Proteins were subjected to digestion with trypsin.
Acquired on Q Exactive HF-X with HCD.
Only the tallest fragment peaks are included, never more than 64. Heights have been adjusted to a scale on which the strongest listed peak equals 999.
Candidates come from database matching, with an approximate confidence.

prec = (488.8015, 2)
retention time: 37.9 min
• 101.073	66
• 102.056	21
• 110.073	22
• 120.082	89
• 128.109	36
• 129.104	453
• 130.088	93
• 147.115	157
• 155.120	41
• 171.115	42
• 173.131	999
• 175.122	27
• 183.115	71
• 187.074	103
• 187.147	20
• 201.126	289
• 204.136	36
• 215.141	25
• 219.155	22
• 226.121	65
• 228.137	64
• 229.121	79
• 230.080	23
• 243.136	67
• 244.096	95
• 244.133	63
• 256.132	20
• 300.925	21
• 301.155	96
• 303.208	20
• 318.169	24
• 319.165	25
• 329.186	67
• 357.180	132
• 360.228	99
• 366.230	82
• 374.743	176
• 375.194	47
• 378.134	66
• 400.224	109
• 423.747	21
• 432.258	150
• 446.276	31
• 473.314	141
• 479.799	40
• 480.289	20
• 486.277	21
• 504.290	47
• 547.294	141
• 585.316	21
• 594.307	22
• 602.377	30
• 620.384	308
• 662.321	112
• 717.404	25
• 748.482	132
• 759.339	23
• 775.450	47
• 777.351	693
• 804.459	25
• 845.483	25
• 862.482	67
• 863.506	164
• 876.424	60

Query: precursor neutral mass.
A neutral mass of 975.588 Da follows from (m/z − 1.00728) × 2.

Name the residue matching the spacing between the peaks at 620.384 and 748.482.
The residue matching the gap of 128.098 is lysine (K), residue mass 128.095.

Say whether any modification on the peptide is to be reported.
No, none.

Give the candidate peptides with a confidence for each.
LDKFLGGVK (confidence 99%)

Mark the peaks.
129.104,y1-H2O
620.384,y6
201.126,a2
374.743,y7(2+)
863.506,y8
147.115,y1
432.258,y8(2+)
473.314,y5
748.482,y7
360.228,y4
130.088,y1-NH3
120.082,immonium F
366.230,y7-NH3(2+)
229.121,b2
329.186,b6-NH3(2+)
228.137,internal LGG
244.133,b4-NH3(2+)
504.290,b4
479.799,p-H2O(2+)
423.747,y8-NH3(2+)
486.277,b4-H2O
303.208,y3
480.289,p-NH3(2+)

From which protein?
Small ribosomal subunit protein uS2 (rpsB, A0ABS7V4V1, Leuconostoc gelidum), residues 144 to 152; number of other genes with the same peptide: 1.